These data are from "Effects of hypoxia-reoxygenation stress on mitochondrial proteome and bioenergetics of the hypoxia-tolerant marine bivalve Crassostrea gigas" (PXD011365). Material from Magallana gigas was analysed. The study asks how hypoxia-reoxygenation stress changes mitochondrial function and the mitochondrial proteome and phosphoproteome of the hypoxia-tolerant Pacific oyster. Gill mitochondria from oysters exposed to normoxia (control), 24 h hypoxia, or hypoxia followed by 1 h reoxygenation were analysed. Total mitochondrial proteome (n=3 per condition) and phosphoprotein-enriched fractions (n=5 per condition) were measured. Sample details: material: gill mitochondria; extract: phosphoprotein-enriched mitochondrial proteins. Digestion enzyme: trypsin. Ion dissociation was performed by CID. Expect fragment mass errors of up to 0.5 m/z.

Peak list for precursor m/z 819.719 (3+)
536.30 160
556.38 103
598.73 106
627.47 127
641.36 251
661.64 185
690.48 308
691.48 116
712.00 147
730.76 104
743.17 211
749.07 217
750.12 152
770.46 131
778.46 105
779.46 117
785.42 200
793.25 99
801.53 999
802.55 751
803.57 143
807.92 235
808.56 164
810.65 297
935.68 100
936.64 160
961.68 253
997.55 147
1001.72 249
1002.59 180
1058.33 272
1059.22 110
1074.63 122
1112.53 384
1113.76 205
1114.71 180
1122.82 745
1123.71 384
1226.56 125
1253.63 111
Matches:
- NVEIMHIHTEGPGTYNQPEYK, very strong
Molecular formula: C108H161N29O35S
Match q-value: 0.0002
Protein: Acetyl-CoA hydrolase (A0A8W8KFX7)
Residues: 84-104
Organism: Magallana gigas
Neutral mass: 2456.135 Da
Stretches of unproven order: N1-V2, I4-E10, G11-Y15, N16-Q17, P18-E19, Y20-K21
What each peak is:
y19 2+: 1122.82
y18 2+: 1058.33
b17 2+: 961.68
y4: 536.30
y11 2+: 627.47
b19 2+: 1074.63
y11: 1253.63
y10 2+ or b16 3+: 598.73
y6: 778.46